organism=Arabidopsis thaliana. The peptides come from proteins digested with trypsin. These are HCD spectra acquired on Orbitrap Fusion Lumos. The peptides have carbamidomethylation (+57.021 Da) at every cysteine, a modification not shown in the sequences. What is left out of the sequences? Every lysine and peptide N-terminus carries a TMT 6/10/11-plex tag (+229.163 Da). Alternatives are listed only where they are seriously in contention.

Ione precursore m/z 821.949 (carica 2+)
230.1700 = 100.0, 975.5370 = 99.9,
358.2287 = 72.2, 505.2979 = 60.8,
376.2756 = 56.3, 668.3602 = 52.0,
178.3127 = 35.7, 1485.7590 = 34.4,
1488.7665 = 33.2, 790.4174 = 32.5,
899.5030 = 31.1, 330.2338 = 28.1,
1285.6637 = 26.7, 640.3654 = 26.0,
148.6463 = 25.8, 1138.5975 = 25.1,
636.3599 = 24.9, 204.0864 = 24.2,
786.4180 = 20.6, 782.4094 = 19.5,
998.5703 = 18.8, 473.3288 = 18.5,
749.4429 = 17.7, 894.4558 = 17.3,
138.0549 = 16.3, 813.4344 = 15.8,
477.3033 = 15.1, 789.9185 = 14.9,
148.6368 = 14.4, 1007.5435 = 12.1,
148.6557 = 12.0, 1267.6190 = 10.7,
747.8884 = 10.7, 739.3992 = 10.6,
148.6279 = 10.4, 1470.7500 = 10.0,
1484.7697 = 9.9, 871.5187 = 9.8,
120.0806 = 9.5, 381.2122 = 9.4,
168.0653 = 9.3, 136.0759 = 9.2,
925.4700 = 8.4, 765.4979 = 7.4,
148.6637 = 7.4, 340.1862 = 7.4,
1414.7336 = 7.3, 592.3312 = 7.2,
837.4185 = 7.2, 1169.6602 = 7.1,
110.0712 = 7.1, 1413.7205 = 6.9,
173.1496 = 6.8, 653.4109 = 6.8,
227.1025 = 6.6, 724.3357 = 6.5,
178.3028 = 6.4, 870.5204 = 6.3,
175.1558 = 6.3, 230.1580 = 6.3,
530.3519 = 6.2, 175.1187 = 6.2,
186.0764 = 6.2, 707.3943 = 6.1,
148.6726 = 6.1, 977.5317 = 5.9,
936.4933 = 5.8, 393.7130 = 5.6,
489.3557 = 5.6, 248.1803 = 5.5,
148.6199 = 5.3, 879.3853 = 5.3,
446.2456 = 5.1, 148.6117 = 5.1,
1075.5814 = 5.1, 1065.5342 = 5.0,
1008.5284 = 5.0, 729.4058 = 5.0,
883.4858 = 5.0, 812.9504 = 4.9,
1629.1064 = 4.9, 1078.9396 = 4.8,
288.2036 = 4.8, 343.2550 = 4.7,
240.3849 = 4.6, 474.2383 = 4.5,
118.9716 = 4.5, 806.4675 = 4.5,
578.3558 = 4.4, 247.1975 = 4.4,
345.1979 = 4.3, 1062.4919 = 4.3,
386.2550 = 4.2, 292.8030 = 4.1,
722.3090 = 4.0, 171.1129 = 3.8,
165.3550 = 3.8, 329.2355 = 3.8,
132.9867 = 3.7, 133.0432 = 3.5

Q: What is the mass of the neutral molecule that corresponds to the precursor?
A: Neutral mass = 2 × (m/z − 1.00728) = 1641.883 Da.

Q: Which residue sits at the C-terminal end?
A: Lysine, written K.

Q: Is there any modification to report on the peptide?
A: No, there is none to report.

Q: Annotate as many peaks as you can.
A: 376.2756 -> y1 +K | 636.3599 -> y3 +ME | 749.4429 -> y4 +I | 975.5370 -> y6 +PE | 1285.6637 -> y8 +FY | 358.2287 -> b1 +Q | 505.2979 -> b2 +F | 668.3602 -> b3 +Y | 894.4558 -> b5 +PE | 1007.5435 -> b6 +I | 1267.6190 -> b8 +ME | 330.2338 -> a1 | 477.3033 -> a2 | 640.3654 -> a3 | 812.9504 -> precursor-H2O 2+ | 813.4344 -> precursor-NH3 2+ | 227.1025 -> PE internal | 340.1862 -> PEI internal | 120.0806 -> F immonium | 136.0759 -> Y immonium | 230.1700 -> tag ion

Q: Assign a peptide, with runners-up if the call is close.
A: QFYPEIMEK (99%)

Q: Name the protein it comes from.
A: Selenium-binding protein 1 (SBP1, O23264), residues 430 to 438 (shared; other genes: 6).

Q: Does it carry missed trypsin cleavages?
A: No.

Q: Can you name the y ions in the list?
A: y1, y3, y4, y6 and y8.